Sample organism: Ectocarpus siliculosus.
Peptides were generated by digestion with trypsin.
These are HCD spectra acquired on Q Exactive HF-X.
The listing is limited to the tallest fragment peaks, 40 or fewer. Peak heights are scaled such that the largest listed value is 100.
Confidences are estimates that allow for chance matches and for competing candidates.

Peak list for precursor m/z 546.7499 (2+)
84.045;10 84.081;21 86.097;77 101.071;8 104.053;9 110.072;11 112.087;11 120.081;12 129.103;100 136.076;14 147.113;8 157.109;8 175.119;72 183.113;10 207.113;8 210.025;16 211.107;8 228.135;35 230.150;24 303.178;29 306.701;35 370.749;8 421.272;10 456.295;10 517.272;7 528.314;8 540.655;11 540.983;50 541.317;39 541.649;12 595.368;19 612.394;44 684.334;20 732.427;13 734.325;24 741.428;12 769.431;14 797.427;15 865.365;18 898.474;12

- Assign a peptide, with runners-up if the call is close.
  LNMGC[Carbamidomethyl]VDQR 99%

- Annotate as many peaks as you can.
  - 84.045: imm(Q-NH3)
- 86.097: imm(L/I)
- 101.071: imm(Q)
- 104.053: imm(M)
- 112.087: imm(R-NH3)
- 157.109: y1-H2O
- 175.119: y1
- 211.107: b2-NH3
- 228.135: b2
- 303.178: y2
- 517.272: y4
- 734.325: y6
- 865.365: y7